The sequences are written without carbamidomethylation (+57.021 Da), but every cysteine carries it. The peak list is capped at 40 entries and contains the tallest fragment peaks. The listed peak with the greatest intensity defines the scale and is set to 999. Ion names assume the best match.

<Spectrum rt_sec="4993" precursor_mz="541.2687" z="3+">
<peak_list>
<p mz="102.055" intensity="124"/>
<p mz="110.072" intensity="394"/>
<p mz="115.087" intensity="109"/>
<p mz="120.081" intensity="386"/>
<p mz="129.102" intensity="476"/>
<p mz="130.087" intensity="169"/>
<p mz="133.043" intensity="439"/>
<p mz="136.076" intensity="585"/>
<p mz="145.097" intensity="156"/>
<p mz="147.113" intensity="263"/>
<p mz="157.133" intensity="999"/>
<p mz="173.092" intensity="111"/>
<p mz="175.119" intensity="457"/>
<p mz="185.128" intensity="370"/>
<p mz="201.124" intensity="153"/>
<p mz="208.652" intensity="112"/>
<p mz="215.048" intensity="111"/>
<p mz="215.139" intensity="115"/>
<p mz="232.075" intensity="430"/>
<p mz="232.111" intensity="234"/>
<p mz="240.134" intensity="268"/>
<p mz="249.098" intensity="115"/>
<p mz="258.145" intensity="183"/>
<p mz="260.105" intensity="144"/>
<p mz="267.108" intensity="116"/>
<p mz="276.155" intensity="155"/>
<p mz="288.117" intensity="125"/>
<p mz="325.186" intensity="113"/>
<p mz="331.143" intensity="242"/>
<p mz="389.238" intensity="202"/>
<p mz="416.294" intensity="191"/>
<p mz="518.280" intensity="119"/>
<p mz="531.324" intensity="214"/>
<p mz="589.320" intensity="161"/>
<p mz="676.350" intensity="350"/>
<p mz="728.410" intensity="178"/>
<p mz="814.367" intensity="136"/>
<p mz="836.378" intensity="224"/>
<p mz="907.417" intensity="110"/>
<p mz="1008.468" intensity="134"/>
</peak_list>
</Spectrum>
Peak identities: 147.113: y1 +K, 276.155: y2 +E, 389.238: y3 +L, 518.280: y4 +E, 589.320: y5 +A, 676.350: y6 +S, 836.378: y7 +C, 907.417: y8 +A, 1008.468: y9 +T, 185.128: b2 +AI, 129.102: y1-H2O, 130.087: y1-NH3, 258.145: y2-H2O, 157.133: a2, 288.117: int(SAE), 331.143: int(ACV), 102.055: imm E, 133.043: imm C(cam)
Assignment: AIACVVTACSAELEK
ID confidence: 0.99
Next best: none in contention
PTMs: only the fixed ones
Intensity explained: 50%
Protein: Proteasome adapter and scaffold protein ECM29 (ECPAS, Q5VYK3)

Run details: The sample under study is from Homo sapiens. The sample: strain: ZR-75-1; material: cultured breast cancer cells; health: breast carcinoma cell line; method: label-free LC-MS/MS, Q Exactive. Digest: trypsin. The method of fragmentation was HCD.